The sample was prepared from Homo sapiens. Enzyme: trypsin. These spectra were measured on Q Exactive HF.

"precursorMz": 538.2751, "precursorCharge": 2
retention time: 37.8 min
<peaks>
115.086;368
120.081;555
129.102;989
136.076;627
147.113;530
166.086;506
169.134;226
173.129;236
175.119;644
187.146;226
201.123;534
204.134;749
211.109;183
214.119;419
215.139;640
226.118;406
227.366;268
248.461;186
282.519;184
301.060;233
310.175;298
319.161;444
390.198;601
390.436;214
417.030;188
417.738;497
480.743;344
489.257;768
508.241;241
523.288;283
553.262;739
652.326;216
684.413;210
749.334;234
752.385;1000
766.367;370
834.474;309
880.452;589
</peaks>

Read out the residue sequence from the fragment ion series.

The precursor m/z of 538.2751 at charge 2+ translates to a neutral mass of 1074.536 Da.

The y ladder begins at 19.018 (water plus a proton) and is read from the C-terminus:
y1 147.113: +128.095 = K
y2 204.134: +57.021 = G
y3 319.161: +115.027 = D
y4 390.198: +71.037 = A
y5 553.262: +163.064 = Y
y6 652.326: +99.064 = V
y7 766.367: +114.041 = N
Delta (MH+ - last y): 309.18 = a gap of unknown composition

From the N-terminus, the b series, with one proton (1.007) as its origin:
b 211.109: +210.102 = a gap of unknown composition
b 310.175: +99.066 = V
b 523.288: +213.113 = a gap (could be G + R, or N + V, in either order)

What the steps support is (210.102 Da)VNVYADGK; they leave the rest open.

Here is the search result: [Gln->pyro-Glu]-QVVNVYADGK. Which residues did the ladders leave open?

210.102 = [Gln->pyro-Glu]-QV (calculated 210.100)
Calculated mass 1074.535 Da; observed 1074.536 Da.

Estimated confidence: 99%
Peak annotations: y1-H2O at 129.102, y2 at 204.134, y5 at 553.262, imm Y at 136.076, y4 at 390.198, y1 at 147.113, y3 at 319.161, y7 at 766.367, b3 at 310.175, b5 at 523.288, y6 at 652.326, b2 at 211.109